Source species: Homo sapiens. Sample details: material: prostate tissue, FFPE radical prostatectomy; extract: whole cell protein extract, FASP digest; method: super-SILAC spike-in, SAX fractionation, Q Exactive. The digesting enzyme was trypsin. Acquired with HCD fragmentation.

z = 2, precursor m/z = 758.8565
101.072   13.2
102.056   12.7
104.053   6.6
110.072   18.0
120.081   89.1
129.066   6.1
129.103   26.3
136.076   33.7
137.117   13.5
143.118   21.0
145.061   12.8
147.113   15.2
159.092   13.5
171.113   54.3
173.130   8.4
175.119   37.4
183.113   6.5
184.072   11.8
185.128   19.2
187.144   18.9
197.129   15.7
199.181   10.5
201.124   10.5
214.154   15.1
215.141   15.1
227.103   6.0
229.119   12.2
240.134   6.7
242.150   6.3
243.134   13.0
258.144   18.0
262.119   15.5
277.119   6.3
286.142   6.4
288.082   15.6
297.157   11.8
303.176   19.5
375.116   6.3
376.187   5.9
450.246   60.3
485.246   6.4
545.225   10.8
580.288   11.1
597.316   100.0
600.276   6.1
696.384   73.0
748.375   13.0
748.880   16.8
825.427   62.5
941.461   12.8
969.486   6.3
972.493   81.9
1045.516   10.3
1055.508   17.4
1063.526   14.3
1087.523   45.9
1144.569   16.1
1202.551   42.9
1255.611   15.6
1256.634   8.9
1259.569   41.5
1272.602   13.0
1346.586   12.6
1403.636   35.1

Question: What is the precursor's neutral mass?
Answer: 1515.698 Da, from (m/z − 1.00728) × 2.

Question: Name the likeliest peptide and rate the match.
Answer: LGSGN(deam)DFEVFFQR [very high, 99%]

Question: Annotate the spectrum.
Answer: immonium Q 101.072; immonium E 102.056; immonium F 120.081; a2 143.118; internal GS 145.061; b2 171.113; y1 175.119; internal EV-CO 201.124; internal EV 229.119; b3-H2O 240.134; b3 258.144; internal FE 277.119; internal GN(deam)D 288.082; b4-H2O 297.157; y2 303.176; internal SGN(deam)D 375.116; internal FEV 376.187; y3 450.246; b6 545.225; y4-NH3 580.288; y4 597.316; y5 696.384; y6 825.427; y7 972.493; y8 1087.523; y9 1202.551; y10 1259.569; y12 1403.636

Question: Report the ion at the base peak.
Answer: m/z 597.316 is identified as y4, representing the last 4 residues (FFQR), charge 1+.

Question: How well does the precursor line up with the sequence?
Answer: Calculated m/z 758.8570 implies an error of -0.6 ppm.